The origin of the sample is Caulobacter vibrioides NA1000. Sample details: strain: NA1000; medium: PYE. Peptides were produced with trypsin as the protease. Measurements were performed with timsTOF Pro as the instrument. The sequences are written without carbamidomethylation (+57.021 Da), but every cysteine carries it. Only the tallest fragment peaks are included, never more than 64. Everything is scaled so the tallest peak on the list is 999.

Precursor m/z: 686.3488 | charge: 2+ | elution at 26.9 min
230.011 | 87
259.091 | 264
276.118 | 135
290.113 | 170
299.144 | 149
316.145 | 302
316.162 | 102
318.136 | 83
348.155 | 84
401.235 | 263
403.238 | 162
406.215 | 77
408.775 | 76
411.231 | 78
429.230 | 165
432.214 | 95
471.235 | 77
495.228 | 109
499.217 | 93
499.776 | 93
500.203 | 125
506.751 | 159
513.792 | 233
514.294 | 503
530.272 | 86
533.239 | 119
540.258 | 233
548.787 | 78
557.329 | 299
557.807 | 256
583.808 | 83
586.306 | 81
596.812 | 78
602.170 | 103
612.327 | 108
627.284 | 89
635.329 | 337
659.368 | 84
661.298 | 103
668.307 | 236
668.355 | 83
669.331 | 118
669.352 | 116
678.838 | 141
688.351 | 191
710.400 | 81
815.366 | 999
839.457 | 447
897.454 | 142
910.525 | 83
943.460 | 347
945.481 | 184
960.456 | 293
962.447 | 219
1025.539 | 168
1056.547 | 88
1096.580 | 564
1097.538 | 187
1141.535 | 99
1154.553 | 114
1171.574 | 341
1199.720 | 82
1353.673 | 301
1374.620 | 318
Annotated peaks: 815.366 (y(7)), 1096.580 (b(10)), 839.457 (b(8)), 943.460 (y(8)), 1171.574 (y(10)), 316.145 (b(3)), 557.329 (b(5)), 259.091 (y(2)-NH3), 401.235 (a(4)), 540.258 (int PGQWA), 1025.539 (b(9)), 429.230 (b(4)), 276.118 (y(2)), 533.239 (y(4)), 1154.553 (y(10)-NH3), 661.298 (y(5)), 1056.547 (y(9)), 411.231 (b(4)-H2O), 548.787 (b(10) 2+)
Shortlist: {"VTDLKPGQWAQE": "99%"}
Calculated mass: 1370.6830 Da
Error: +0.0 ppm
Share of listed intensity explained: 43%
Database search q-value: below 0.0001
Protein's organism: Caulobacter vibrioides
Measured neutral mass: 1370.683 Da
Cleavage: one end was not made by the enzyme